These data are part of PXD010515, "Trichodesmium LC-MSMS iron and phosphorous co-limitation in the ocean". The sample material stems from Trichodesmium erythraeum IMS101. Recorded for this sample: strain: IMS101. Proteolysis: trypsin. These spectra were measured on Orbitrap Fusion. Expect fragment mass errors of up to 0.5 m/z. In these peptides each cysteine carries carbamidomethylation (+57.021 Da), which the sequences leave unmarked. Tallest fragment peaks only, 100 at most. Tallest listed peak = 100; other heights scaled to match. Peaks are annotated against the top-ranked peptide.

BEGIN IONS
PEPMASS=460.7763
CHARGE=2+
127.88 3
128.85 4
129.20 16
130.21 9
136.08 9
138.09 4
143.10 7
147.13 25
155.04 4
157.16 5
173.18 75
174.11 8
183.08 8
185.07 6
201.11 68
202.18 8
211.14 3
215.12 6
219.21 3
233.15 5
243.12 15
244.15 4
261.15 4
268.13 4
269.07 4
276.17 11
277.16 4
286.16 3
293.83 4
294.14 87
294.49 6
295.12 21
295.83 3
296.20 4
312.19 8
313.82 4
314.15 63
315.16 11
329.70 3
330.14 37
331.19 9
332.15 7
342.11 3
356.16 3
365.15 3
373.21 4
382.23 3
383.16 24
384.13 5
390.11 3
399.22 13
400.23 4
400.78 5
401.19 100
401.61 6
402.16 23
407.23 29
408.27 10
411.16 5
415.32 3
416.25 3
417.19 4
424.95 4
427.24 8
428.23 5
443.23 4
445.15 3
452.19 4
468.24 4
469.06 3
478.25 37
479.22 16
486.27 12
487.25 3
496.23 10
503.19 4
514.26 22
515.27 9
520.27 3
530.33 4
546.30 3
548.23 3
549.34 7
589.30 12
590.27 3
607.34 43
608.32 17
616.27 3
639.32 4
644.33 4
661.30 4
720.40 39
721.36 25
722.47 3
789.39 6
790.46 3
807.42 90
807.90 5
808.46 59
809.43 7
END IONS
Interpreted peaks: y1 +K (147.13), y2 +F (294.14), y3 +I (407.23), y4 +A (478.25), y5 +E (607.34), y6 +L (720.40), y7 +S (807.42), b2 +IS (201.11), b3 +L (314.15), b4 +E (443.23), b5 +A (514.26), y2-18 (276.17), y5-18 (589.30), y7-18 (789.39), b2-18 (183.08), b5-18 (496.23), a2 (173.18), a3 (286.16), a5 (486.27), y3 iso1 (408.27), y4 iso1 (479.22), b5 iso1 (515.27), y5 iso1 (608.32)
What it could be:
1. ISLEAIFK: 0.99
PTMs: none; Chemical formula: C44H73N9O12; Theoretical neutral mass: 919.5379 Da; Mass error: +0.2 ppm; Bond coverage: 7 of 7; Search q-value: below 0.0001; Protein match: Glycosyl transferase, family 2 (Tery_2707, Q111C8); Taxon: Trichodesmium erythraeum; Observed mass: 919.538 Da; Stretches of unproven order: none